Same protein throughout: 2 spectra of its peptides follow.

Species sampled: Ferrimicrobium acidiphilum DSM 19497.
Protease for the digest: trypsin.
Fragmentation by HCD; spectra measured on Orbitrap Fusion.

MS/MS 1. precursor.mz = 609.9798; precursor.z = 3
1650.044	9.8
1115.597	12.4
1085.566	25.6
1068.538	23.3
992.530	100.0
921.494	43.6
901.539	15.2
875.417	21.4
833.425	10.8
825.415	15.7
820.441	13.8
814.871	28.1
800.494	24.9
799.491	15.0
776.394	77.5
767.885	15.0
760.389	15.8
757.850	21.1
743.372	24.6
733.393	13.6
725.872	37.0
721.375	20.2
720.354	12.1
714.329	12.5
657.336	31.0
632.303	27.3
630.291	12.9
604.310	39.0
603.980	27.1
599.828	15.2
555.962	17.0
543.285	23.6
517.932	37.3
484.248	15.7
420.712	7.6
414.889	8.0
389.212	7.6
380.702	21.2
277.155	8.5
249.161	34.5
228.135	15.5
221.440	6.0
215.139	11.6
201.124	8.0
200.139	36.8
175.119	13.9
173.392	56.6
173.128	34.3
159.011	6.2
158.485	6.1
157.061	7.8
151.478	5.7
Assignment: YLTHDLPIDKNEVDR
Reliability: 0.99
Labelled peaks:
1650.044	9.8 <unknown>
1115.597	12.4 <unknown>
1085.566	25.6 <y9>
1068.538	23.3 <b9>
992.530	100.0 <unknown>
921.494	43.6 <unknown>
901.539	15.2 <unknown>
875.417	21.4 <y7>
833.425	10.8 <unknown>
825.415	15.7 <unknown>
820.441	13.8 <unknown>
814.871	28.1 <unknown>
800.494	24.9 <unknown>
799.491	15.0 <unknown>
776.394	77.5 <y13++>
767.885	15.0 <y13-NH3++>
760.389	15.8 <y6>
757.850	21.1 <unknown>
743.372	24.6 <b6>
733.393	13.6 <unknown>
725.872	37.0 <y12++>
721.375	20.2 <unknown>
720.354	12.1 <b12++>
714.329	12.5 <unknown>
657.336	31.0 <y11++>
632.303	27.3 <y5>
630.291	12.9 <b5>
604.310	39.0 <precursor-NH3+++>
603.980	27.1 <precursor-H2O+++>
599.828	15.2 <y10++>
555.962	17.0 <unknown>
543.285	23.6 <y9++>
517.932	37.3 <y13+++>
484.248	15.7 <y12+++>
420.712	7.6 <b7++>
414.889	8.0 <unknown>
389.212	7.6 <y3>
380.702	21.2 <y6++>
277.155	8.5 <b2>
249.161	34.5 <a2>
228.135	15.5 <unknown>
221.440	6.0 <unknown>
215.139	11.6 <LT internal>
201.124	8.0 <unknown>
200.139	36.8 <unknown>
175.119	13.9 <y1>
173.392	56.6 <unknown>
173.128	34.3 <unknown>
159.011	6.2 <unknown>
158.485	6.1 <unknown>
157.061	7.8 <unknown>
151.478	5.7 <unknown>

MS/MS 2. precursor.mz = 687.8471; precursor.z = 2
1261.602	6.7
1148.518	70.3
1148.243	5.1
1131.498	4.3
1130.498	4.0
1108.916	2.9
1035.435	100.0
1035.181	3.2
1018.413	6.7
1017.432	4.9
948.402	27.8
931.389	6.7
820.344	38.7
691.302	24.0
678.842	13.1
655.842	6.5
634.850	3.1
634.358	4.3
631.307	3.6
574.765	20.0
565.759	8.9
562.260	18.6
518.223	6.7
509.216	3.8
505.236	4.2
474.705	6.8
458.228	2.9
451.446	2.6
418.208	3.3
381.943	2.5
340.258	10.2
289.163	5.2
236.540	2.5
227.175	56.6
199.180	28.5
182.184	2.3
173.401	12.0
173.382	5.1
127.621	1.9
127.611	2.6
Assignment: ILLSQEEGSEGGR
Reliability: 0.99
Labelled peaks:
1261.602	6.7 <y12>
1148.518	70.3 <y11>
1148.243	5.1 <unknown>
1131.498	4.3 <y11-NH3>
1130.498	4.0 <y11-H2O>
1108.916	2.9 <unknown>
1035.435	100.0 <y10>
1035.181	3.2 <unknown>
1018.413	6.7 <y10-NH3>
1017.432	4.9 <y10-H2O>
948.402	27.8 <y9>
931.389	6.7 <unknown>
820.344	38.7 <y8>
691.302	24.0 <y7>
678.842	13.1 <precursor-H2O++>
655.842	6.5 <unknown>
634.850	3.1 <unknown>
634.358	4.3 <unknown>
631.307	3.6 <y12++>
574.765	20.0 <y11++>
565.759	8.9 <y11-H2O++>
562.260	18.6 <y6>
518.223	6.7 <y10++>
509.216	3.8 <y10-H2O++>
505.236	4.2 <y5>
474.705	6.8 <y9++>
458.228	2.9 <LSQE internal>
451.446	2.6 <unknown>
418.208	3.3 <y4>
381.943	2.5 <unknown>
340.258	10.2 <b3>
289.163	5.2 <y3>
236.540	2.5 <unknown>
227.175	56.6 <b2>
199.180	28.5 <a2>
182.184	2.3 <unknown>
173.401	12.0 <unknown>
173.382	5.1 <unknown>
127.621	1.9 <unknown>
127.611	2.6 <unknown>

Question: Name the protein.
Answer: AAA ATPase forming ring-shaped complexes (mpa, A0A0D8FXC0).

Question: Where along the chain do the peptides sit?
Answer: YLTHDLPIDKNEVDR (424-438), ILLSQEEGSEGGR (559-571).

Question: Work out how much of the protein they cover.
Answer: 28 of 582 residues; coverage 5%.